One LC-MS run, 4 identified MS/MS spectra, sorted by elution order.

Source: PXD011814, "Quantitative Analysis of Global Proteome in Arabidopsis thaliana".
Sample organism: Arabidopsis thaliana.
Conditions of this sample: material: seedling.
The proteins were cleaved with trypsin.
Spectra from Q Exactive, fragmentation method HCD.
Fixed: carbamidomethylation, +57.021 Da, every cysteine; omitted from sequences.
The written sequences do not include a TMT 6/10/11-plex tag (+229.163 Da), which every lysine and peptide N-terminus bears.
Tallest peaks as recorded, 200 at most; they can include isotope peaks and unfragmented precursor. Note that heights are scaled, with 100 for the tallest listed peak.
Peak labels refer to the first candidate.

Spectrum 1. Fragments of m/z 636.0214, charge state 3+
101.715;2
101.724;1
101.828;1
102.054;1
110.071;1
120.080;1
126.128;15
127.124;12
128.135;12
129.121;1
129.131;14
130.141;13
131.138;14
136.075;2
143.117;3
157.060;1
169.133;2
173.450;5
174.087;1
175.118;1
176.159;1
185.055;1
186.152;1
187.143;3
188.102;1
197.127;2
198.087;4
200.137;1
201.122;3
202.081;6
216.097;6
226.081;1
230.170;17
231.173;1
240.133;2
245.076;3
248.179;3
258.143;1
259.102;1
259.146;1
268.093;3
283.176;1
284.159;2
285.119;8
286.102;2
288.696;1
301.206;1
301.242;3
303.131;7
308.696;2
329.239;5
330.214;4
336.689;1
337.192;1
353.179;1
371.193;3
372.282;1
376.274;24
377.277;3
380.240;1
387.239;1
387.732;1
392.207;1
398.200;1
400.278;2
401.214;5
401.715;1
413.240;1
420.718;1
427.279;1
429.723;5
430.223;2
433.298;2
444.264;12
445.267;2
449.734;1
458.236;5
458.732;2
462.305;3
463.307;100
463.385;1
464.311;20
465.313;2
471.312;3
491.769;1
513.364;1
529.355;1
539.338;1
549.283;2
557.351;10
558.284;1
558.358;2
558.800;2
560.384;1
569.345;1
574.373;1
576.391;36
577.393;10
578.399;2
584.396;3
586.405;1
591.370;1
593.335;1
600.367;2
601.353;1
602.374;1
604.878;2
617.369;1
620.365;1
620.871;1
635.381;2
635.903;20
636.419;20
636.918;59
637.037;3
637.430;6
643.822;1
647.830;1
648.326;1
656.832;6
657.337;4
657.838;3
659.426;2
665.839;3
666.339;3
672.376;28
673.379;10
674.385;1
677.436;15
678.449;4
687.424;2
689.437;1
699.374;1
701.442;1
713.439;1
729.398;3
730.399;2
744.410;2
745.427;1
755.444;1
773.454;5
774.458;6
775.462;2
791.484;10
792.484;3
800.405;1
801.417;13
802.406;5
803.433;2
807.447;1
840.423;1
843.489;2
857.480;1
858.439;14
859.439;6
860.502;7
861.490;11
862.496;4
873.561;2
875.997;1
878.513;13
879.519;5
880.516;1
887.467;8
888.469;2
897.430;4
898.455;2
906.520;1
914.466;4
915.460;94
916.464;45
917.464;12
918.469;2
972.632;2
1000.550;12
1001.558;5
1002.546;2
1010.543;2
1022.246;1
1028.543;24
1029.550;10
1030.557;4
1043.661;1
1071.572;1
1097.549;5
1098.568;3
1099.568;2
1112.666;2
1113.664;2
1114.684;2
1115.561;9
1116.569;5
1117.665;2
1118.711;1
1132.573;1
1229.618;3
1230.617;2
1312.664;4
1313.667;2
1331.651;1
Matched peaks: imm(E) (102.054); reporter ion (126.128); reporter ion (127.124); reporter ion (128.135); reporter ion (129.131); reporter ion (130.141); reporter ion (131.138); SN-CO internal (174.087); NT-CO internal (188.102); NT-H2O internal (198.087); IS internal (201.122); SN internal (202.081); NT internal (216.097); cleaved tag (230.170); cleaved tag iso1 (231.173); GIS-H2O internal (240.133); DE internal (245.076); GIS internal (258.143); SNT-H2O internal (285.119); y3^2 (288.696); a1 (301.242); SNT internal (303.131); b1 (329.239); y4-H2O^2 (330.214); y1 (376.274); y1 iso1 (377.277); y5-H2O^2 (387.239); y5-NH3^2 (387.732); b2 (444.264); b2 iso1 (445.267); y2 (463.307); y2 iso1 (464.311); y2 iso2 (465.313); a3 (529.355); b3-H2O (539.338); b3 (557.351); b3 iso1 (558.358); y3 (576.391); y3 iso1 (577.393); y3 iso2 (578.399); y4-H2O (659.426); b4 (672.376); b4 iso1 (673.379); b4 iso2 (674.385); y4 (677.436); y5-NH3 (774.458); y5-NH3 iso1 (775.462); y5 (791.484); y5 iso1 (792.484); b5 (801.417); b6-H2O (840.423); b6 (858.439); b6 iso1 (859.439); y6-H2O (860.502); y6-NH3 (861.490); y6-NH3 iso1 (862.496); y6 (878.513); y6 iso1 (879.519); y6 iso2 (880.516); a7 (887.467); a7 iso1 (888.469); b7 (915.460); b7 iso1 (916.464); b7 iso2 (917.464); b7 iso3 (918.469); a8 (1000.550); a8 iso1 (1001.558); b8-H2O (1010.543); b8 (1028.543); b8 iso1 (1029.550); b8 iso2 (1030.557); b10 (1229.618); b10 iso1 (1230.617); b11-H2O (1312.664); b11-H2O iso1 (1313.667)
Top candidate: VDIDEGGISNTISK (confidence 99%)
Modifications: only the fixed ones; Monoisotopic mass: 1905.0461 Da; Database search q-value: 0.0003; Measured neutral mass: 1905.042 Da

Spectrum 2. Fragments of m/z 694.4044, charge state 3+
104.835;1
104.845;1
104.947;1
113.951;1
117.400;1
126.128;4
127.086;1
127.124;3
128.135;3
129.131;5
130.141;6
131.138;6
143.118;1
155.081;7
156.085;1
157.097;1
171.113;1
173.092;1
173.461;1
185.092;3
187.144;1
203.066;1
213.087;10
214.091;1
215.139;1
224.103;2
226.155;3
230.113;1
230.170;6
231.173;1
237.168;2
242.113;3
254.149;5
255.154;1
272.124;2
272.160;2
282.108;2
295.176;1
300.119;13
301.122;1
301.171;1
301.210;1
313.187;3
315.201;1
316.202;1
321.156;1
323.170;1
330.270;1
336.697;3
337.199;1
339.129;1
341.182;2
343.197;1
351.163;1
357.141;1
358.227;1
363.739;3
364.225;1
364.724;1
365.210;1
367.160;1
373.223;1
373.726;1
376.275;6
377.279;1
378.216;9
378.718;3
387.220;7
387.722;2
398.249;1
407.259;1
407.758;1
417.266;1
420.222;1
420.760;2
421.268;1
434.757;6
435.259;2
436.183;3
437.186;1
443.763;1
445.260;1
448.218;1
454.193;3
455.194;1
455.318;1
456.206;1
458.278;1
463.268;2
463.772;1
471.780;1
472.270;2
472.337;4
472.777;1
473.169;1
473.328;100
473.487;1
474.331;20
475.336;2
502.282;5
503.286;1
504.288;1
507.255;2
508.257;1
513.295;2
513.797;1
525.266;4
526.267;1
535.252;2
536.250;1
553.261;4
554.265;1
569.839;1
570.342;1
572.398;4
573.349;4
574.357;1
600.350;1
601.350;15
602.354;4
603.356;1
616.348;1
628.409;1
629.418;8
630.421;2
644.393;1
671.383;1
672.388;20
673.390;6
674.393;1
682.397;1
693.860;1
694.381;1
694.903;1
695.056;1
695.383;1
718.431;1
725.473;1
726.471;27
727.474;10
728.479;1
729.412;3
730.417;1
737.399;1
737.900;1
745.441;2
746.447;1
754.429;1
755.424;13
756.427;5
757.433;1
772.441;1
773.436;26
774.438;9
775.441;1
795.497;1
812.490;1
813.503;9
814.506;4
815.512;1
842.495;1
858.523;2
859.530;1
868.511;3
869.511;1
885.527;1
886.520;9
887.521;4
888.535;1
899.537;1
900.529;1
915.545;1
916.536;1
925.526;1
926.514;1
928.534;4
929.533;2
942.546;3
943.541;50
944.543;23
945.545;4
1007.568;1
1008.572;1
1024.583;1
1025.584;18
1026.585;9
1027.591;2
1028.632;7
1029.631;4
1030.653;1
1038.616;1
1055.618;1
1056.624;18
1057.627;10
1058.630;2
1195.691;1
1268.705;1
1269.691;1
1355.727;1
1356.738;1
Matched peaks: reporter ion (126.128); PG-CO internal (127.086); reporter ion (127.124); reporter ion (128.135); reporter ion (129.131); reporter ion (130.141); reporter ion (131.138); VA-CO internal (143.118); PG internal (155.081); PG internal iso1 (156.085); GV internal (157.097); VA internal (171.113); AT internal (173.092); SP internal (185.092); TL-CO internal (187.144); DS internal (203.066); PD internal (213.087); PD internal iso1 (214.091); TL internal (215.139); SPG-H2O internal (224.103); cleaved tag (230.170); cleaved tag iso1 (231.173); y2^2 (237.168); SPG internal (242.113); PGV internal (254.149); PGV internal iso1 (255.154); VAT internal (272.160); PDS-H2O internal (282.108); PDS internal (300.119); PDS internal iso1 (301.122); b1 (301.210); SPGV internal (341.182); ATLG internal (343.197); DSPG internal (357.141); b2 (358.227); y5^2 (363.739); y1 (376.275); y1 iso1 (377.279); y6-H2O^2 (398.249); y6^2 (407.259); y6^2 iso1 (407.758); a3 (417.266); b3 (445.260); PDSPG internal (454.193); PDSPG internal iso1 (455.194); y2-H2O (455.318); y2 (473.328); y2 iso1 (474.331); y2 iso2 (475.336); b4 (502.282); b4 iso1 (503.286); b4 iso2 (504.288); y8^2 (513.295); y8^2 iso1 (513.797); PDSPGV internal (553.261); PDSPGV internal iso1 (554.265); y9^2 (569.839); y9^2 iso1 (570.342); y3 (572.398); b5 (601.350); b5 iso1 (602.354); b5 iso2 (603.356); y4 (629.418); y4 iso1 (630.421); a6 (644.393); b6 (672.388); b6 iso1 (673.390); b6 iso2 (674.393); y5 (726.471); y5 iso1 (727.474); y5 iso2 (728.479); a7 (745.441); a7 iso1 (746.447); b7-H2O (755.424); b7-H2O iso1 (756.427); b7-H2O iso2 (757.433); b7 (773.436); b7 iso1 (774.438); b7 iso2 (775.441); y6-H2O (795.497); y6 (813.503); y6 iso1 (814.506); y6 iso2 (815.512); a8 (858.523); a8 iso1 (859.530); b8-H2O (868.511); b8-H2O iso1 (869.511); b8 (886.520); b8 iso1 (887.521); a9 (915.545); b9-H2O (925.526); y7 (928.534); y7 iso1 (929.533); b9 (943.541); b9 iso1 (944.543); b9 iso2 (945.545); y8-H2O (1007.568); y8-H2O iso1 (1008.572); y8 (1025.584); y8 iso1 (1026.585); y8 iso2 (1027.591); a10 (1028.632); a10 iso1 (1029.631); b10-H2O (1038.616); b10 (1056.624); b10 iso1 (1057.627); b10 iso2 (1058.630); y10 (1195.691); b12 (1268.705); b13 (1355.727); b13 iso1 (1356.738)
Top candidate: AGSGVATLGLPDSPGVPK (confidence 99%)
Modifications: only the fixed ones; Monoisotopic mass: 2080.1934 Da; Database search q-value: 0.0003; Measured neutral mass: 2080.191 Da

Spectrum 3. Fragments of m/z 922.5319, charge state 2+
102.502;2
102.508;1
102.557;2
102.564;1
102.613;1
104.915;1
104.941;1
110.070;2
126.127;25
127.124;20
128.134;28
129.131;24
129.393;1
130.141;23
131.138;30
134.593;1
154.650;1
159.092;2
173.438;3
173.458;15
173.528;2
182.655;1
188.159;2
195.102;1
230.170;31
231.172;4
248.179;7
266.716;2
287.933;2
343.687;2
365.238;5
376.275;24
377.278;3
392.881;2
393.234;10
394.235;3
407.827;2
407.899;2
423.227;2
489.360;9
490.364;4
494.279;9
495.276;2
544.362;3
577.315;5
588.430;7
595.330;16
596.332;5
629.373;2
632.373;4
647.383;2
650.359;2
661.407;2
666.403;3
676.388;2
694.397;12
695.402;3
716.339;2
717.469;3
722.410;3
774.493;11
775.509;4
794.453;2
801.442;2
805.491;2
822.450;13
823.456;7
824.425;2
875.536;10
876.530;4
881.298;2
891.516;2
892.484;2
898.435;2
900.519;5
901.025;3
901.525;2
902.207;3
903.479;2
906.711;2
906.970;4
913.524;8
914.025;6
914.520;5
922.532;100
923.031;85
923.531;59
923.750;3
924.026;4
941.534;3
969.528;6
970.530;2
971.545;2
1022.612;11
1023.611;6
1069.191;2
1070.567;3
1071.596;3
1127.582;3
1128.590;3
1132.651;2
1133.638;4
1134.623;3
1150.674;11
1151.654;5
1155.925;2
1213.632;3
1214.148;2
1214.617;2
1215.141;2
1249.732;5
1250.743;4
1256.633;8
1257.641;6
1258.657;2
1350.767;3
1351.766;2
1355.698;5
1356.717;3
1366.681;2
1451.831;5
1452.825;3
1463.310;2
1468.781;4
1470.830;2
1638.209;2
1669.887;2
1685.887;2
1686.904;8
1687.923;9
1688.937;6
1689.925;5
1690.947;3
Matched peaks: reporter ion (126.127); reporter ion (127.124); reporter ion (128.134); reporter ion (129.131); reporter ion (130.141); reporter ion (131.138); cleaved tag (230.170); cleaved tag iso1 (231.172); a1 (365.238); y1 (376.275); y1 iso1 (377.278); b1 (393.234); b1 iso1 (394.235); y2 (489.360); y2 iso1 (490.364); b2 (494.279); b3-H2O (577.315); y3 (588.430); b3 (595.330); b3 iso1 (596.332); a4 (666.403); b4-H2O (676.388); b4 (694.397); b4 iso1 (695.402); y4 (717.469); y5 (774.493); b5 (822.450); b5 iso1 (823.456); y6 (875.536); precursor-H2O^2 (913.524); precursor-H2O^2 iso1 (914.025); precursor-H2O^2 iso2 (914.520); precursor^2 (922.532); precursor^2 iso1 (923.031); precursor^2 iso2 (923.531); precursor^2 iso3 (924.026); a6 (941.534); b6 (969.528); b6 iso1 (970.530); y7 (1022.612); y7 iso1 (1023.611); b7 (1070.567); b8 (1127.582); b8 iso1 (1128.590); y8-H2O (1132.651); y8-NH3 (1133.638); y8 (1150.674); y9 (1249.732); y9 iso1 (1250.743); b9 (1256.633); b9 iso1 (1257.641); y10 (1350.767); y10 iso1 (1351.766); b10 (1355.698); y11 (1451.831); y11 iso1 (1452.825); b11 (1468.781)
Top candidate: YTTVQFTGEVLK (confidence 99%)
Modifications: only the fixed ones; Monoisotopic mass: 1843.0497 Da; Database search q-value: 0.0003; Measured neutral mass: 1843.049 Da

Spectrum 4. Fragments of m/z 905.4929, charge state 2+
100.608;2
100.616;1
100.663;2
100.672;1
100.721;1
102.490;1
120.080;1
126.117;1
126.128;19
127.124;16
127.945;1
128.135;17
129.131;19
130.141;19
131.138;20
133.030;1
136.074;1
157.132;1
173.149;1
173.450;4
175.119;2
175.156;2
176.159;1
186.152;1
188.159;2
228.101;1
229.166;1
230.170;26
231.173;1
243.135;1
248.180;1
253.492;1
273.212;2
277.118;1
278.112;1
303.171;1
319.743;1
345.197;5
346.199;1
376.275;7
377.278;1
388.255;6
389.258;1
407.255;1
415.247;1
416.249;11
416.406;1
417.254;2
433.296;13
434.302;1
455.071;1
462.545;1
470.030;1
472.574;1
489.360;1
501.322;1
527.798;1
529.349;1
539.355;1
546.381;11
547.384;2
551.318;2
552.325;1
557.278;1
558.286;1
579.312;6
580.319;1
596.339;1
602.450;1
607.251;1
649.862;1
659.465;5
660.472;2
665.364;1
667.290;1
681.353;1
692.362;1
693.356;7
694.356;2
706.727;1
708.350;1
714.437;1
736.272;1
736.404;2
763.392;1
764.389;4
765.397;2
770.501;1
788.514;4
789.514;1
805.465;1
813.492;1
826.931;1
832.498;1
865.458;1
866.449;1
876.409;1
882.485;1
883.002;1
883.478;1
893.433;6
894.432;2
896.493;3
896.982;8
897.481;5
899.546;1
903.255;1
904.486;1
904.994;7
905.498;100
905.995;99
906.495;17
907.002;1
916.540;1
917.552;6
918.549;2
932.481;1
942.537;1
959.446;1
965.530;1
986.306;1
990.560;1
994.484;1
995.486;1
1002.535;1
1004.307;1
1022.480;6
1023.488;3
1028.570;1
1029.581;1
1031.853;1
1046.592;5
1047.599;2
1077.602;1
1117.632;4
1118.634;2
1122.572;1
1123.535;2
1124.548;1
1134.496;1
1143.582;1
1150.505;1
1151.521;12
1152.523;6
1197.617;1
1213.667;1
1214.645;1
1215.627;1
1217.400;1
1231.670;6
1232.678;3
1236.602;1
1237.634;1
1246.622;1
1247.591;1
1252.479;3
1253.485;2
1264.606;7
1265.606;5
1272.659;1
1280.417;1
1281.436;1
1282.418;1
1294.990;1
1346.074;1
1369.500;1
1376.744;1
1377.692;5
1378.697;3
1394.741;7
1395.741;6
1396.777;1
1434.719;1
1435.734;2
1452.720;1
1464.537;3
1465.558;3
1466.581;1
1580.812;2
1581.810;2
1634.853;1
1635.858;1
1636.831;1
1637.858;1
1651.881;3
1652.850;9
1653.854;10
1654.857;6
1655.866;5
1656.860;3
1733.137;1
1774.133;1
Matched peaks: reporter ion (126.117); reporter ion (126.128); reporter ion (127.124); reporter ion (128.135); reporter ion (129.131); reporter ion (130.141); reporter ion (131.138); imm(Y) (136.074); cleaved tag (230.170); cleaved tag iso1 (231.173); EI internal (243.135); YN internal (278.112); y1 (376.275); y1 iso1 (377.278); a1 (388.255); a1 iso1 (389.258); b1 (416.249); b1 iso1 (417.254); y2 (433.296); y2 iso1 (434.302); y3-NH3 (529.349); y3 (546.381); y3 iso1 (547.384); a2 (551.318); a2 iso1 (552.325); b2 (579.312); b2 iso1 (580.319); y4 (659.465); y4 iso1 (660.472); a3 (665.364); b3 (693.356); b3 iso1 (694.356); b4 (764.389); b4 iso1 (765.397); y5-H2O (770.501); y5 (788.514); y5 iso1 (789.514); b5-NH3 (876.409); b5 (893.433); b5 iso1 (894.432); precursor-H2O^2 (896.493); precursor-NH3^2 (896.982); precursor-NH3^2 iso1 (897.481); y6-H2O (899.546); precursor^2 (905.498); precursor^2 iso1 (905.995); precursor^2 iso2 (906.495); precursor^2 iso3 (907.002); y6 (917.552); y6 iso1 (918.549); a6 (994.484); a6 iso1 (995.486); b6 (1022.480); b6 iso1 (1023.488); y7-H2O (1028.570); y7 (1046.592); y7 iso1 (1047.599); y8 (1117.632); y8 iso1 (1118.634); b7-NH3 (1134.496); b7 (1151.521); b7 iso1 (1152.523); y9-H2O (1213.667); y9-NH3 (1214.645); y9 (1231.670); y9 iso1 (1232.678); a8 (1236.602); b8-NH3 (1247.591); b8 (1264.606); b8 iso1 (1265.606); y10-H2O (1376.744); b9 (1377.692); b9 iso1 (1378.697); y10 (1394.741); y10 iso1 (1395.741); b10 (1434.719); b10 iso1 (1435.734)
Top candidate: WYNAEEEILGK (confidence 99%)
Modifications: only the fixed ones; Monoisotopic mass: 1808.9714 Da; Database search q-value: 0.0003; Measured neutral mass: 1808.971 Da